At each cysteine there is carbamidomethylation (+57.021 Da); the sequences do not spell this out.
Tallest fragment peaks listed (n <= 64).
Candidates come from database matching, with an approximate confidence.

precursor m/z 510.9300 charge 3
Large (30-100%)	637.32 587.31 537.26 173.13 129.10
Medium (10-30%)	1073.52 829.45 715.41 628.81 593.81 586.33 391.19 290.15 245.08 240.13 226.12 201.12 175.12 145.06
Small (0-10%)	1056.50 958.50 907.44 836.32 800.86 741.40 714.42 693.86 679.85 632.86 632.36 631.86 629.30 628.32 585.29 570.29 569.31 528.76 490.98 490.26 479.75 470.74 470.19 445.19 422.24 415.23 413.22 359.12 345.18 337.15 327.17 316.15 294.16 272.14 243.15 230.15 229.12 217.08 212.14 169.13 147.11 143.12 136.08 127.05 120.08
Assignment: GSISIDENKPVTN[Deamidated]R
Assignment confidence: very high
Could also be: none close
PTMs: deamidation on N13 | Chemical formula: C63H107N19O25 | Calculated monoisotopic mass: 1529.7686 Da | Precursor mass error: -0.2 ppm | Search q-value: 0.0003 | Precursor neutral mass: 1529.768 Da | Residues the ladder does not order: G1-S2
Peak annotations: b2-H2O (127.05), b2 (145.06), int. SI-CO (173.13), y1 (175.12), int. SI (201.12), int. TN[Deamidated] (217.08), int. ID (229.12), a3 (230.15), b3-H2O (240.13), int. NK (243.15), int. DE (245.08), y2-H2O (272.14), y2 (290.15), y5++ (294.16), int. SID (316.15), b4-H2O (327.17), b4 (345.18), int. DEN (359.12), y3 (391.19), y7++ (415.23), int. SIDE (445.19), y8-H2O++ (470.74), y8++ (479.75), y4 (490.26), y9-NH3++ (528.76), y9++ (537.26), y5-H2O (569.31), y5-NH3 (570.29), y10-NH3++ (585.29), y5 (587.31), y10++ (593.81), y11-H2O++ (628.32), y11-NH3++ (628.81), y11++ (637.32), y12++ (693.86), y6 (715.41), y7 (829.45), y8 (958.50), y9-NH3 (1056.50), y9 (1073.52)

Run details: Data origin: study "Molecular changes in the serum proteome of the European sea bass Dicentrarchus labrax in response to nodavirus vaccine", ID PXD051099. Sampled organism(s): Dicentrarchus labrax. Sample conditions: material: blood serum. Digestion of the proteins employed trypsin. Measured on Orbitrap Exploris 480.